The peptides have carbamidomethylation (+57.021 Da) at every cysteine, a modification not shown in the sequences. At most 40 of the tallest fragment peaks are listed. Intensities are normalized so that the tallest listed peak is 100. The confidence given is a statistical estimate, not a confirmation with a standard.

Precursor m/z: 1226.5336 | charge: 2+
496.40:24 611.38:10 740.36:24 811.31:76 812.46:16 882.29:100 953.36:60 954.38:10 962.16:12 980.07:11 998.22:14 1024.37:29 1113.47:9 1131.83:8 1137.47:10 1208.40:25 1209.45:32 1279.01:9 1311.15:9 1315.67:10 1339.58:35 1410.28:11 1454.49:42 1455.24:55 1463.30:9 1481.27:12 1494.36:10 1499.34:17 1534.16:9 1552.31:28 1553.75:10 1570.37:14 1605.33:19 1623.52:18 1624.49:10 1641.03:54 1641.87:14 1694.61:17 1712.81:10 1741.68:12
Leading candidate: DSVFDFTSVDDSLAAAAEDSSFR
Assignment confidence: near certain, 99%
Backbone bonds with an ion: 13 of 22 | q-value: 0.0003
Annotated peaks:
496.40,y4
611.38,y5
740.36,y6
811.31,y7
882.29,y8
953.36,y9
954.38,y9 iso1
998.22,b9
1024.37,y10
1113.47,b10
1137.47,y11
1315.67,b12
1339.58,y13
1454.49,y14
1499.34,b14
1553.75,y15
1623.52,b16-18 or y16-17
1641.03,y16
1641.87,y16 iso1
1694.61,b17-18
1712.81,b17
1741.68,y17

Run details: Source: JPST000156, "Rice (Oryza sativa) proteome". Source species: Oryza sativa. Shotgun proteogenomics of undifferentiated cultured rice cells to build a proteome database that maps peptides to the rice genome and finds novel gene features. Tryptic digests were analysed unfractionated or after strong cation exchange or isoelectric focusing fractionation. Experimental condition: material: undifferentiated cultured cells; extract: tryptic digest; fraction: IEF fraction 1. Proteolytic enzyme: trypsin. Instrument: LTQ Orbitrap. Fragment masses are of low resolution, good to about 0.5 m/z.